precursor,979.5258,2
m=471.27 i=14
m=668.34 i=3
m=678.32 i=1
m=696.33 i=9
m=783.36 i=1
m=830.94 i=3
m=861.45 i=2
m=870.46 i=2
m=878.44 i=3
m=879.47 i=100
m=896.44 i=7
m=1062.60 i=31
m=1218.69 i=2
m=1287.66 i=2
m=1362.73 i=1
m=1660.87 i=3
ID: LSPPGGSGSGVPGGGPLLPAAGR
Conf.: highly likely, 90%
Modifications: none; Molecular formula: C85H140N26O27; Error: -0.5 ppm; Backbone bonds with an ion: 6 of 22; Organism: Homo sapiens; Neutral mass: 1957.037 Da
Peaks accounted for: y5 (471.27) | y20^2 (830.94) | y21-H2O^2 (870.46) | b11-H2O (878.44) | y21^2 (879.47) | b11 (896.44) | y12 (1062.60) | y14 (1218.69) | y16 (1362.73) | y20 (1660.87)

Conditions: Species: Homo sapiens. Enzyme used for proteolysis: trypsin. Fragmentation used: HCD.